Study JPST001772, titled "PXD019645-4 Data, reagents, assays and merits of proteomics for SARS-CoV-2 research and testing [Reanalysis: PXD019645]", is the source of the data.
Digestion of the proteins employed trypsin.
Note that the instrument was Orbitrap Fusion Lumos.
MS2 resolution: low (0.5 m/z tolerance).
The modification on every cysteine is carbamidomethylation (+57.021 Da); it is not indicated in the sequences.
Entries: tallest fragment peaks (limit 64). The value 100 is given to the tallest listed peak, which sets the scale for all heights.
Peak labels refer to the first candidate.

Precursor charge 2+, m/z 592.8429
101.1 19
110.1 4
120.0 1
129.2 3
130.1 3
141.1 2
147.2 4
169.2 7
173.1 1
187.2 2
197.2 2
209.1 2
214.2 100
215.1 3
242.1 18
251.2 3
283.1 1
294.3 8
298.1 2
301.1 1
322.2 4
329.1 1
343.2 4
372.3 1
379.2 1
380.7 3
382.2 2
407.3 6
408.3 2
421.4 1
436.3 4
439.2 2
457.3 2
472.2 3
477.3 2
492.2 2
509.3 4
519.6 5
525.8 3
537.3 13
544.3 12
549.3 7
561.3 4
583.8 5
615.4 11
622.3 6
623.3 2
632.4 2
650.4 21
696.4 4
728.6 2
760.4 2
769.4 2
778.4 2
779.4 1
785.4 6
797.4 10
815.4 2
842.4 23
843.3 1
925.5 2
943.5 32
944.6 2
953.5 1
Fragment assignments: 147.2 y1, 294.3 y2, 943.5 y8, 242.1 b2, 537.3 b5, 129.2 y1-H2O, 925.5 y8-H2O, 101.1 a1, 214.2 a2, 583.8 p-H2O++, 110.1 immonium H, 944.6 y8 13C
Ranking:
#1 KIHTGEKPFK: moderate
#2 KLHTGEKPFK: very weak
I/L variants: identical fragment masses.
Observed mass: 1183.671 Da